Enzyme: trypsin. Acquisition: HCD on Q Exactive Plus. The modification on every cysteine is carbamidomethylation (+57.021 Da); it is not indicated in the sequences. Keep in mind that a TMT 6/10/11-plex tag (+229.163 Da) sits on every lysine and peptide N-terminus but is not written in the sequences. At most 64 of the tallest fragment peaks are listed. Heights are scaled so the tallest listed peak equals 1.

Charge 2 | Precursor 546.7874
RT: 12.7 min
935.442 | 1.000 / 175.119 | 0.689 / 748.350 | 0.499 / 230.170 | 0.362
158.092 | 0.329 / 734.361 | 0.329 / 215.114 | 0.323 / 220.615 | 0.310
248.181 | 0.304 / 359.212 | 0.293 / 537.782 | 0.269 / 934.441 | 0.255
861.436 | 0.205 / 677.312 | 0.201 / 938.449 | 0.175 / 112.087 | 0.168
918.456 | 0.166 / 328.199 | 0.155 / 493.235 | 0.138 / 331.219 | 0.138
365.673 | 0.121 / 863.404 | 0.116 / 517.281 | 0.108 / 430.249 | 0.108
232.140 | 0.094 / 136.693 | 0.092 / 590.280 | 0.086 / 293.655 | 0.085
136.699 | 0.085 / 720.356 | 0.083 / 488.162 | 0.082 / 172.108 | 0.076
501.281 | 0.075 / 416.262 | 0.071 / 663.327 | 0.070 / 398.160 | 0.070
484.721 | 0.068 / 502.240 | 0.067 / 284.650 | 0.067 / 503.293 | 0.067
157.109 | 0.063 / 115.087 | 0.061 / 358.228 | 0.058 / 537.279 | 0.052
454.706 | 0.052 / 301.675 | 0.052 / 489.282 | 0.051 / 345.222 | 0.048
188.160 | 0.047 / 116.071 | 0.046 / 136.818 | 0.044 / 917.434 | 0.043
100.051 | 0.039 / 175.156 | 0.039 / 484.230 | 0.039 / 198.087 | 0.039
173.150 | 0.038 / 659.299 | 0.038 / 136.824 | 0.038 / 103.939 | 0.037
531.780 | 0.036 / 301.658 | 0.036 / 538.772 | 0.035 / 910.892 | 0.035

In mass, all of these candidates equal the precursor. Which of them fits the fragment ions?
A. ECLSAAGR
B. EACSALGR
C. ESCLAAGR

Candidate B.

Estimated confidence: almost certain
Peaks accounted for:
* 175.119 = y1 +R
* 232.140 = y2 +G
* 345.222 = y3 +L
* 416.262 = y4 +A
* 503.293 = y5 +S
* 663.327 = y6 +C
* 734.361 = y7 +A
* 359.212 = b1 +E
* 430.249 = b2 +A
* 590.280 = b3 +C
* 677.312 = b4 +S
* 748.350 = b5 +A
* 861.436 = b6 +L
* 918.456 = b7 +G
* 157.109 = y1-H2O
* 158.092 = y1-NH3
* 215.114 = y2-NH3
* 328.199 = y3-NH3
* 659.299 = b4-H2O
* 331.219 = a1
* 720.356 = a5
* 537.782 = p-H2O++
* 112.087 = imm(R-NH3)
* 230.170 = tag ion